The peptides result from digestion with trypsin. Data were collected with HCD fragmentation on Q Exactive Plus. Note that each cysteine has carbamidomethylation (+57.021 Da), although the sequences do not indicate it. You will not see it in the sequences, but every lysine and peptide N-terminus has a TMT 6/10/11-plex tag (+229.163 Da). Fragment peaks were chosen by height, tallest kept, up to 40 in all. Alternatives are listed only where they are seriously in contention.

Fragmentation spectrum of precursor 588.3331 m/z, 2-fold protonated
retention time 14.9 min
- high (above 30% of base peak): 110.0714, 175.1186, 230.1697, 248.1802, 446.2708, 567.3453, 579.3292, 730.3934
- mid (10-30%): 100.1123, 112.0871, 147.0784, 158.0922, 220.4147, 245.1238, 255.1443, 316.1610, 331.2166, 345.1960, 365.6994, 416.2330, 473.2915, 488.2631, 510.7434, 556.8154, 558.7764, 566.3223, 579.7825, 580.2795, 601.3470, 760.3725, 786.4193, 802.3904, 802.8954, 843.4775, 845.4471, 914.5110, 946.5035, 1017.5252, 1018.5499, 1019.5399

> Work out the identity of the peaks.
112.0871 R-NH3 immonium, 158.0922 y_1-NH3, 175.1186 y_1, 230.1697 whole tag, 245.1238 y_2-NH3, 316.1610 y_3-NH3, 331.2166 b_1, 446.2708 y_4, 473.2915 b_3, 579.3292 precursor-H2O^2, 601.3470 b_4, 730.3934 b_5, 843.4775 b_6, 845.4471 y_8, 914.5110 b_7

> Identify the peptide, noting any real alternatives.
TAAQELASR (0.99)

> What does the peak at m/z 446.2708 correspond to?
m/z 446.2708 is labelled y_4, which refers to the last 4 residues (LASR), charge 1+.

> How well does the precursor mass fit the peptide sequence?
Theory gives m/z 588.3327; the error is then +0.6 ppm.

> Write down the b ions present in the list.
b1, b3, b4, b5, b6 and b7.

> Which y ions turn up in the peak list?
y1, y4 and y8.